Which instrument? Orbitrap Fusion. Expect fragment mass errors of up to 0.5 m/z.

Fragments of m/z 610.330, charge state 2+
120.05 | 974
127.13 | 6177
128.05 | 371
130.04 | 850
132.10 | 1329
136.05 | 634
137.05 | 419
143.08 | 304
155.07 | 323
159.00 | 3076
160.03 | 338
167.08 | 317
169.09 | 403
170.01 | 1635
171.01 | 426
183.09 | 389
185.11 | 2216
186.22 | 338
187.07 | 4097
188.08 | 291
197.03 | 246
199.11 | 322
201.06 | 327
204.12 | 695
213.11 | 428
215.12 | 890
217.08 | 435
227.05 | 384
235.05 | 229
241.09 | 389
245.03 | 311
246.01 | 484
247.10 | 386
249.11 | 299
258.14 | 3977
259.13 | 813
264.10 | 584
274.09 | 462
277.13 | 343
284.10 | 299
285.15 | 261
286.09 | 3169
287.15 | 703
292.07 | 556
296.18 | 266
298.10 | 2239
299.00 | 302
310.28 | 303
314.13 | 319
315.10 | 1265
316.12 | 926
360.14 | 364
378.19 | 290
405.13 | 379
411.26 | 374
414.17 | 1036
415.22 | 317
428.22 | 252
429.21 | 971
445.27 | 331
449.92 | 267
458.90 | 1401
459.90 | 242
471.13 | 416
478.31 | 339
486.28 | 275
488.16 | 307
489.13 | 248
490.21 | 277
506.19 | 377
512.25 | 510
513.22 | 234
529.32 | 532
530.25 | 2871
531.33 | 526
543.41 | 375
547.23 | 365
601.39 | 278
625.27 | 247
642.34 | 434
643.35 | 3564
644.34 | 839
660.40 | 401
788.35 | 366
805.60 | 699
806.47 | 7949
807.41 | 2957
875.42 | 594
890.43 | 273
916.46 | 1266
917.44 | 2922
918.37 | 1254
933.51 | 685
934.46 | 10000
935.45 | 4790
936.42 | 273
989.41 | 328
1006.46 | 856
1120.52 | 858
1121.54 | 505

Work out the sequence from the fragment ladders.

The precursor has m/z 610.330 and charge 2+, which gives a neutral mass of 1218.645 Da.

From the C-terminus, the y series, with water plus one proton (19.018) as its origin:
y(n) 185.11: +166.09 = a stretch of undetermined residues
y(n) 316.12: +131.01 = M
y(n) 429.21: +113.09 = L/I
y(n) 530.25: +101.04 = T
y(n) 643.35: +113.10 = L/I
y(n) 806.47: +163.12 = Y
y(n) 934.46: +127.99 = K/Q
y(n) 1120.52: +186.06 = W
Gap from the last y ion to MH+: 99.13 = V

With a proton (1.007) as the starting point, the b ladder from the N-terminus reads:
b2 286.09: +285.08 = a mass that would fit E + R, or V + W
b3 414.17: +128.08 = K/Q

What the steps support is VW(K/Q)YLTLM[166.09 Da]; they leave the rest open. L stands for leucine or isoleucine, which have the same mass.

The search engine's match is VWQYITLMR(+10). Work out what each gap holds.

R(+10) accounts for the 166.09 gap (calc. 166.109).
Its calculated mass is 1218.646 Da, and the precursor gives 1218.645.

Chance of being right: 0.99
Ions assigned: 185.11 [y1]; 316.12 [y2]; 429.21 [y3]; 530.25 [y4]; 643.35 [y5]; 806.47 [y6]; 934.46 [y7]; 1120.52 [y8]; 286.09 [b2]; 414.17 [b3]; 167.08 [y1-H2O]; 298.10 [y2-H2O]; 411.26 [y3-H2O]; 512.25 [y4-H2O]; 788.35 [y6-H2O]; 916.46 [y7-H2O]; 917.44 [y7-NH3]; 458.90 [y7-H2O(2+)]; 258.14 [a2]; 136.05 [imm. Y]; 159.00 [imm. W]; 415.22 [b3 13C]; 531.33 [y4 13C]; 644.34 [y5 13C]; 807.41 [y6 13C]; 918.37 [y7-NH3 13C]; 935.45 [y7 13C]; 1121.54 [y8 13C]